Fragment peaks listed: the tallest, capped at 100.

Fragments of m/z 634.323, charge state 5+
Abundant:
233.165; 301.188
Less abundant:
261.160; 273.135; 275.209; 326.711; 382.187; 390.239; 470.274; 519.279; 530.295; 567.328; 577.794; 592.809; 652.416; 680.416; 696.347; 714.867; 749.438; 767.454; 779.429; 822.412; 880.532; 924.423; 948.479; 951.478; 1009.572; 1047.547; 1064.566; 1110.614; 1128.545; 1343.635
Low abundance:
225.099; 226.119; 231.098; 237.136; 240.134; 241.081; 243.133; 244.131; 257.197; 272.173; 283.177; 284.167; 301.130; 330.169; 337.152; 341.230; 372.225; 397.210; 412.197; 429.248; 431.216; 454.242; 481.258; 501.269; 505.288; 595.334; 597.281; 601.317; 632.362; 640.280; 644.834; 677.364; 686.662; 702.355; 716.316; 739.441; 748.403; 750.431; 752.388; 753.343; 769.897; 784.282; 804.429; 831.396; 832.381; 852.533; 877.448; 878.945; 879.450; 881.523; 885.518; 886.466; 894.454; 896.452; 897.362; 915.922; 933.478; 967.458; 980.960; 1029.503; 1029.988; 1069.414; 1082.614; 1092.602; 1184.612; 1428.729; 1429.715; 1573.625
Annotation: 275.209 [y(2)] | 767.454 [b(7)] | 924.423 [y(16)²⁺] | 880.532 [b(8)] | 680.416 [b(6)] | 1009.572 [b(9)] | 951.478 [y(8)] | 519.279 [y(4)] | 1047.547 [y(9)-NH3] | 567.328 [b(5)] | 749.438 [b(7)-H2O] | 1064.566 [y(9)] | 592.809 [y(10)-NH3²⁺] | 652.416 [a(6)] | 1110.614 [b(10)] | 1128.545 [b(21)-H2O²⁺] | 470.274 [b(4)] | 779.429 [y(6)] | 390.239 [y(3)] | 852.533 [a(8)] | 1184.612 [y(10)-NH3] | 372.225 [y(3)-H2O] | 877.448 [y(7)-NH3] | 831.396 [y(14)²⁺] | 341.230 [b(3)] | 501.269 [y(4)-H2O] | 284.167 [b(5)²⁺] | 915.922 [y(16)-NH3²⁺] | 632.362 [y(5)] | 894.454 [y(7)] | 505.288 [b(9)²⁺] | 980.960 [y(17)²⁺] | 454.242 [internal AREP] | 686.662 [y(18)³⁺] | 644.834 [y(11)²⁺] | 1029.503 [y(18)²⁺] | 1092.602 [b(10)-H2O] | 257.197 [y(2)-H2O] | 702.355 [y(12)²⁺] | 595.334 [b(11)-H2O²⁺] | 431.216 [internal SLET] | 601.317 [y(10)²⁺] | 933.478 [y(8)-H2O] | 397.210 [internal PIGE] | 330.169 [internal SLE]
Candidates:
1. IAREPISLETPIGEEEDSHLGDFIEDKK, probability 99%
Mods: none
Chemical formula: C138H219N35O50
Matched intensity: 43%
Protein match: RNA polymerase sigma factor SigA (rpoD, A0A0K2G9K6)
Position in protein: 491-518
Taxon: Nitrospira moscoviensis
Measured neutral mass: 3166.579 Da
Residues the ladder does not order: I1-R3, G13-E14

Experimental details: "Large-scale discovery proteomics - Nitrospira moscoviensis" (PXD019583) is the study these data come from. Biological source: Nitrospira moscoviensis. The digestion used trypsin. Analysis was carried out on Q Exactive.